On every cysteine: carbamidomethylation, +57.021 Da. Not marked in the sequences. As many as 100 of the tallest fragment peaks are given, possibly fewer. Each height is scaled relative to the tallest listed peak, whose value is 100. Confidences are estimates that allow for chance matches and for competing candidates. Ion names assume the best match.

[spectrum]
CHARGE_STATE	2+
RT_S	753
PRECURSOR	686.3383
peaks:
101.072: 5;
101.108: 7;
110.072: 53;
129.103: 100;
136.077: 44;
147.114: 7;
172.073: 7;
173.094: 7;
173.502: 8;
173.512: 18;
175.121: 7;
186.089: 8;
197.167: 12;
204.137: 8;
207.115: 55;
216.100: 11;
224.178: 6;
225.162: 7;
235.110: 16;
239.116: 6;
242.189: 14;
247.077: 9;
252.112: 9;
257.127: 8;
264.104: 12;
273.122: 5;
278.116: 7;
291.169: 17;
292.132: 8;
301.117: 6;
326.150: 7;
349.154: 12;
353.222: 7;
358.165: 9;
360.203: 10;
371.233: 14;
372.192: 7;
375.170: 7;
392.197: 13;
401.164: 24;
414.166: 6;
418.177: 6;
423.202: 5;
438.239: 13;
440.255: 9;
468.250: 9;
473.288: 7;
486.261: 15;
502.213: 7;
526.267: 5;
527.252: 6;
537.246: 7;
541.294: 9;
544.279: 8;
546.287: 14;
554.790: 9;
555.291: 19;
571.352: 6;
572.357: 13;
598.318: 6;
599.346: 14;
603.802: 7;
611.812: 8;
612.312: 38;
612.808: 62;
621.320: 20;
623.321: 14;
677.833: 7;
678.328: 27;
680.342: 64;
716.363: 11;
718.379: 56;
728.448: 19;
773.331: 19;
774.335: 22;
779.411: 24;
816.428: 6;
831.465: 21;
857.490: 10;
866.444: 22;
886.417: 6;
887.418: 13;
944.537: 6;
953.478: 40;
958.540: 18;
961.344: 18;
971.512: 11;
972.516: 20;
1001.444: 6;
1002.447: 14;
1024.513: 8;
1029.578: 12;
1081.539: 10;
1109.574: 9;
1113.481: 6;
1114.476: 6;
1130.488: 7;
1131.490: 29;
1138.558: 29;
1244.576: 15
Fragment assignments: 264.104 y(2), 401.164 y(3), 502.213 y(4), 773.331 y(7), 886.417 y(8), 1001.444 y(9), 1130.488 y(10), 242.189 b(2), 371.233 b(3), 486.261 b(4), 599.346 b(5), 971.512 b(9), 554.790 b(10)^2, 611.812 b(11)^2, 247.077 y(2)-17, 224.178 b(2)-18, 225.162 b(2)-17, 353.222 b(3)-18, 468.250 b(4)-18, 101.108 a(1), 571.352 a(5), 110.072 imm(H)
Call: KLEDLSPSTHNM (confidence 0.99)
PTMs: none; Chemical formula: C57H94N16O21S; Mass error: +8.8 ppm; Matched intensity: 18%; Cleavages seen: 8 of 11; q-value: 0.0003; Protein's organism: Saccharomyces cerevisiae; Precursor neutral mass: 1370.662 Da; Termini: one end was not made by the enzyme

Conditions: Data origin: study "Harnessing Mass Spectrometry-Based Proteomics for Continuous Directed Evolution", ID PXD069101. The sample analysed here came from Saccharomyces cerevisiae. The sample: method: nano C18 LC, Orbitrap Fusion DDA, label-free. The digest was prepared with trypsin. Fragmentation: HCD.